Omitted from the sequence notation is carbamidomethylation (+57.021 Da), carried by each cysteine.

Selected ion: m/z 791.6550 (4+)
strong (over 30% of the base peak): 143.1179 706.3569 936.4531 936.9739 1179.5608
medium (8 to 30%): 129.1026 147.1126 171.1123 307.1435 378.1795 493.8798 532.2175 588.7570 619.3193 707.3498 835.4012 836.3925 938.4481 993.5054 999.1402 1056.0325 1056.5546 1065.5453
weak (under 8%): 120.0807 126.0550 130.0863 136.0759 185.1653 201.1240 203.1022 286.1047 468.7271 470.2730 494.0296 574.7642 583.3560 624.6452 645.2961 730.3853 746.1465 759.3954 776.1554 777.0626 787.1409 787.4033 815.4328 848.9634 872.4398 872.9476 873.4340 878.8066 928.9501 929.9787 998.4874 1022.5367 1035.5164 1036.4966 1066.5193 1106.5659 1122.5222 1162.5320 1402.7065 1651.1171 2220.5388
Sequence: AVNEKSCNCLLLKVNQIGSVTESLQACK (0.99)
Mods: only the fixed ones | Elemental formula: C131H227N39O45S3 | Calculated mass: 3162.5835 Da | Taxon: Homo sapiens | Order not shown by the fragments: A1-V2, N3-C9, K13-V14, G18-S19, L24-Q25
Assigned peaks:
y1	147.1126
y2	307.1435
y3	378.1795
y5	619.3193
y6	706.3569
y7	835.4012
y8	936.4531
y8²⁺	468.7271
y9	1035.5164
y11	1179.5608
y26³⁺	998.4874
b2	171.1123
b9²⁺	532.2175
b10²⁺	588.7570
b11²⁺	645.2961
b12	1402.7065
b14²⁺	815.4328
b15²⁺	872.4398
b16³⁺	624.6452
b21³⁺	777.0626
y1-H2O	129.1026
y1-NH3	130.0863
y11-NH3	1162.5320
y16-NH3²⁺	872.9476
b19-H2O²⁺	1056.0325
a2	143.1179
parent-H2O⁴⁺	787.1409
parent-NH3⁴⁺	787.4033
VT internal	201.1240
KVNQ internal	470.2730

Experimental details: The analysed material came from Homo sapiens. Recorded for this sample: clinical group: acute myeloid leukemia; method: Q Exactive LC-MS/MS. Protein digestion was performed with trypsin. Fragment ions were generated by HCD.